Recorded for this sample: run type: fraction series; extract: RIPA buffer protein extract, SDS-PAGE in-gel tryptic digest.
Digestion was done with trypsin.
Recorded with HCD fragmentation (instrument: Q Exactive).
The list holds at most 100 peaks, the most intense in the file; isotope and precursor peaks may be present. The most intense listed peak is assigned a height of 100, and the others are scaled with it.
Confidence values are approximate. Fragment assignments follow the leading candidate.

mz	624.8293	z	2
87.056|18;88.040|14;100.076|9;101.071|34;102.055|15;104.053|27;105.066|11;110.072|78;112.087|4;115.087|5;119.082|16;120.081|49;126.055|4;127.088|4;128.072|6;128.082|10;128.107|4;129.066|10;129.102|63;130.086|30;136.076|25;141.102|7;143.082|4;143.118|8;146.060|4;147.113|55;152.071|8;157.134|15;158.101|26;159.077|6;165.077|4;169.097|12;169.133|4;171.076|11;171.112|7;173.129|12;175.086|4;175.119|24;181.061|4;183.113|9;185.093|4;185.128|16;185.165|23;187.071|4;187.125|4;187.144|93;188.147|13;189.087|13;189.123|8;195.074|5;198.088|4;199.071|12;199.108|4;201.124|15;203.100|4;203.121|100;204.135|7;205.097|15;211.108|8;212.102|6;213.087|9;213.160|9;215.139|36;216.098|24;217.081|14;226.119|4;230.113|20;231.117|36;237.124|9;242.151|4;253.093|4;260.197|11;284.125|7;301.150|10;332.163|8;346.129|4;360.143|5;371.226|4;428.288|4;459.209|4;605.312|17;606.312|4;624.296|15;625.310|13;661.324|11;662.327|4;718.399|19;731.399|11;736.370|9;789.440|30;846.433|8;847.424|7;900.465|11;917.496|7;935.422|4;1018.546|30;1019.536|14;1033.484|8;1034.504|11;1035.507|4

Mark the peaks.
m/z 147.11: y1 +K
m/z 260.20: y2 +I
m/z 605.31: y5 +SEE
m/z 718.40: y6 +L
m/z 789.44: y7 +A
m/z 917.50: y8 +Q
m/z 1018.55: y9 +T
m/z 231.12: b2 +MV
m/z 332.16: b3 +T
m/z 129.10: y1-H2O
m/z 130.09: y1-NH3
m/z 371.23: y3-H2O
m/z 900.47: y8-NH3
m/z 203.12: a2
m/z 301.15: int. TQA
m/z 459.21: int. LSEE
m/z 101.07: imm Q
m/z 102.06: imm E
m/z 104.05: imm M
m/z 606.31: y5 isotope

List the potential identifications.
#1 MVTQALSEEIK: 99%

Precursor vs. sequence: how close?
The theoretical m/z is 624.8288, which gives an error of +0.7 ppm.

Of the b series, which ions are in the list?
b2 and b3.